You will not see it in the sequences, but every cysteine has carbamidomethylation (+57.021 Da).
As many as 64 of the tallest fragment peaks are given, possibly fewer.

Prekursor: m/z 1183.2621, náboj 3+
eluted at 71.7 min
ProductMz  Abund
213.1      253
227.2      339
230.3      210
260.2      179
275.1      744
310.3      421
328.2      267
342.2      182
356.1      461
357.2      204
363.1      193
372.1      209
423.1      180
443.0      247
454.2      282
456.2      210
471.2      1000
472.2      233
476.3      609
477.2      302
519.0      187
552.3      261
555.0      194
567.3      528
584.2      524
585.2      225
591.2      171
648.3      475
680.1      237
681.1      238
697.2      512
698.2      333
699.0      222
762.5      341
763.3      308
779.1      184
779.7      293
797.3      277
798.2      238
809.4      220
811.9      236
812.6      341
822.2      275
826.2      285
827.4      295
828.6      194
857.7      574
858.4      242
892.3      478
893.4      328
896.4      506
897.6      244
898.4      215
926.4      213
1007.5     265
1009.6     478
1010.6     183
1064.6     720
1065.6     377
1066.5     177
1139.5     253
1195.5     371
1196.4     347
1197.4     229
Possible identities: {"CNPVLLEPIMKVEVVIPEEYMGDIMGDITSR": "almost certain"}
Modifications: only the fixed ones
Chemical formula: C155H255N37O49S4
Mass error: +4.6 ppm
Explained intensity: 44%
Bond coverage: 16 of 30
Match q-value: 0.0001
Protein match: Elongation factor G (fusA, P80868)
Species: Bacillus subtilis
Measured neutral mass: 3546.764 Da
Peak labels:
b4 471.2
b2 275.1
y10 1064.6
y4 476.3
y15++ 857.7
b5 584.2
y8 892.3
y6 648.3
y10 M+1 1065.6
y11 1195.5
y11 M+1 1196.4
b13++ 762.5
y8 M+1 893.4
b7 826.2
b4-NH3 454.2
y9 1007.5
b14++ 811.9
b4 M+1 472.2
b5 M+1 585.2
b3 372.1
y3 363.1
y5 591.2

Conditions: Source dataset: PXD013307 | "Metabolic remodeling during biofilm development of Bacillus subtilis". The sample was taken from Bacillus subtilis subsp. subtilis NCIB 3610 = ATCC 6051 = DSM 10. Sample conditions: strain: NCIB 3610; material: pellicle biofilm cells; time: 28 h. Proteins were subjected to digestion with trypsin. Frag. method: HCD. Low-resolution MS/MS; allow 0.5 m/z on fragment masses.